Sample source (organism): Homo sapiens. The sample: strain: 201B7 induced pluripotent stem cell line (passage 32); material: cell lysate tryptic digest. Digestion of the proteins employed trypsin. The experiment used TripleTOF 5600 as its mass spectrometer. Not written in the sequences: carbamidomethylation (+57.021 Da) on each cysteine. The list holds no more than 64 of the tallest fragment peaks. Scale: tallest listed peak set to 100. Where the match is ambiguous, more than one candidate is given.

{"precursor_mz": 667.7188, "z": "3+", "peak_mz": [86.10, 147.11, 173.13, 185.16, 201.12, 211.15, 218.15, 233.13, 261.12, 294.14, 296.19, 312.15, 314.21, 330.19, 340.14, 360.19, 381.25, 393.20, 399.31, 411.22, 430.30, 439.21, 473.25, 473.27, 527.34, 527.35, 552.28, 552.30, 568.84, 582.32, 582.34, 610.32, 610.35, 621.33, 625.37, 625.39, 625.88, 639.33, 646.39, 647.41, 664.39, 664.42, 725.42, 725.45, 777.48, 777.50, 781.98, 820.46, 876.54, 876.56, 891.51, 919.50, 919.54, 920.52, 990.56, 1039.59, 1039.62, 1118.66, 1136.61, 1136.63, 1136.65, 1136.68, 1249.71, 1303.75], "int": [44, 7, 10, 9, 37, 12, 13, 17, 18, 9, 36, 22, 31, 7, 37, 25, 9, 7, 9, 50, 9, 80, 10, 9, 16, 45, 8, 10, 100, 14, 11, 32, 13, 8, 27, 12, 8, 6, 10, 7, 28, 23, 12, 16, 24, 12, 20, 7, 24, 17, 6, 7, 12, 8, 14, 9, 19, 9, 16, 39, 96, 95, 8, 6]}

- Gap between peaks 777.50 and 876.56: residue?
  gap=99.06; residue=valine (V); residue mass=99.07

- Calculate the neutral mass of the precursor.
  That works out to 2000.135 Da: (m/z − 1.00728) × 3.

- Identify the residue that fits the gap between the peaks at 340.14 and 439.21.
  The step is 99.07; valine (V) has residue mass 99.07 and matches it.

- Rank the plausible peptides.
  (pyro)-QDLVISLLPYVLHPLVAK (firm)

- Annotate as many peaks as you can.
  86.10 = immonium L/I, 147.11 = y1, 201.12 = y2-NH3, 218.15 = y2, 233.13 = internal PY-CO, 261.12 = internal PY, 312.15 = a3, 314.21 = internal ISL, 340.14 = b3, 430.30 = y4, 439.21 = b4, 527.35 = y5, 552.30 = b5, 568.84 = y10^2, 621.33 = b6-H2O, 625.39 = y11^2, 639.33 = b6, 664.42 = y6, 725.45 = y13^2, 777.50 = y7, 781.98 = y14^2, 876.56 = y8, 919.54 = b17-NH3^2, 1039.62 = y9, 1136.68 = y10

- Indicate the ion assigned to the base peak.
  m/z 568.84: y10^2, the last 10 residues (PYVLHPLVAK), charge 2+.

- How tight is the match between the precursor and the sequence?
  Theory gives m/z 667.7310; the error is then -18.2 ppm.

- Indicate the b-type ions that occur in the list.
  b3, b4, b5 and b6.